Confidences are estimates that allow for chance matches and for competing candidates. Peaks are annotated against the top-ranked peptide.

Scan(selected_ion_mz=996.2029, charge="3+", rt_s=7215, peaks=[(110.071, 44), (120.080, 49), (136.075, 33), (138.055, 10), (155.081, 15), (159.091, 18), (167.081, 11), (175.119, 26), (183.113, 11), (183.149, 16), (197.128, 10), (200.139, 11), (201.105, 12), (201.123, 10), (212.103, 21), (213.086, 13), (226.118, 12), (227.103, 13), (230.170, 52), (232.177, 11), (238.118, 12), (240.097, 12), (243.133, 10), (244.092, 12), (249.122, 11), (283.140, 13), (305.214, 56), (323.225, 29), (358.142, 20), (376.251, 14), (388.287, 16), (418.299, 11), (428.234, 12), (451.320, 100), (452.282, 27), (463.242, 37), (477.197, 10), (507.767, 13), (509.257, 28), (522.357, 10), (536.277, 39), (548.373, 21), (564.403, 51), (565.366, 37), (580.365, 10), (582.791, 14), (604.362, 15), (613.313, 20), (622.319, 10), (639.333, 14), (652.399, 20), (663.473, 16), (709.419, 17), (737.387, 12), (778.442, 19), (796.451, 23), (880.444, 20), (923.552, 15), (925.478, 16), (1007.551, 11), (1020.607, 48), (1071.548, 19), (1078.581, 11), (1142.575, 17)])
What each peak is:
ion	m/z
y1 +K[+304.2071]	451.320
y2 +L	564.403
y3 +V	663.473
y5 +ME	923.552
y6 +P	1020.607
b1 +[+304.2071]-F	452.282
b2 +I	565.366
b3 +S	652.399
b4 +G	709.419
b5 +S	796.451
b8 +M[+15.9949]AG	1071.548
b9 +A	1142.575
b5-H2O	778.442
b6-H2O	925.478
b8-CH4SO	1007.551
b9-CH4SO	1078.581
int. PME	358.142
imm. F	120.080
imm. Y	136.075
whole tag	305.214
Possible peptides:
1. [+304.2071]-FISGSM[+15.9949]AGATAQTFIYPMEVLK[+304.2071] - 0.99
Modified residues: a TMTpro tag on the N-terminus, oxidation on M6 and a TMTpro tag on K22; Elemental formula: C124[13C]14H218N26[15N]4O38S2; Calculated monoisotopic mass: 2985.5841 Da; Error: +0.9 ppm; Bonds covered: 12 of 21; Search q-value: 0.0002; Source protein: Mitochondrial adenyl nucleotide antiporter SLC25A24 (Slc25a24, Q8BMD8); Taxon: Mus musculus; Measured neutral mass: 2985.587 Da; Stretches of unproven order: M6-G8, T10-Y16, M18-E19

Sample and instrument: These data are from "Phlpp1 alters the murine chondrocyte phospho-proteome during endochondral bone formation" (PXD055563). The sample was prepared from Mus musculus. Recorded for this sample: material: chondrocytes; extract: total protein (unenriched); fraction: 05. The proteins had been digested by trypsin. Measured on Orbitrap Fusion Lumos.